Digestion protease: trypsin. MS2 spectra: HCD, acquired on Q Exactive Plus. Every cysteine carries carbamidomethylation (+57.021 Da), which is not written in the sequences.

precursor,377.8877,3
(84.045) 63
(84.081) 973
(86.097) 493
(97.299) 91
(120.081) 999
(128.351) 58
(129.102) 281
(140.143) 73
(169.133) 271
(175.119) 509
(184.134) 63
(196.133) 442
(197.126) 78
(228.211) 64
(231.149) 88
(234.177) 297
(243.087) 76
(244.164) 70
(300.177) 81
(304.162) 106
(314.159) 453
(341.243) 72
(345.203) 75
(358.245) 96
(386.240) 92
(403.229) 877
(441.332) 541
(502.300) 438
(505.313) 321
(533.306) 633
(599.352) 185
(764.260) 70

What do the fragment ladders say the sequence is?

The precursor at m/z 377.8877 with charge 3+ has a neutral mass of 1130.641 Da.

Take water plus a proton (19.018) as the start and read the y series from the C-terminus:
y1 175.119: +156.101 = R
y2 304.162: +129.043 = E
y3 403.229: +99.067 = V
y4 502.300: +99.071 = V
y5 599.352: +97.052 = P
From the end of the y ladder to the whole peptide (MH+): 532.30 = a gap of unknown composition

b series read N-terminus first; origin at a proton (1.007):
b 386.240: +385.233 = a gap of unknown composition
b 533.306: +147.066 = F

Reading, N- to C-terminus: (385.233 Da)FPVVER (unresolved stretches are given as masses).

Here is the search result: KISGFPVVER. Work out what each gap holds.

Gap 385.233 -> KISG (385.233)
Its calculated mass is 1130.645 Da, and the precursor gives 1130.641.

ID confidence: firm
Peak annotations: 84.045 = Imm-E-H2O, 84.081 = Imm-K-NH3, 86.097 = Imm-L/I, 120.081 = Imm-F, 169.133 = internal PV-CO, 175.119 = y1+, 197.126 = internal PV, 300.177 = y5++, 304.162 = y2+, 358.245 = a4+, 386.240 = b4+, 403.229 = y3+, 502.300 = y4+, 505.313 = a5+, 533.306 = b5+, 599.352 = y5+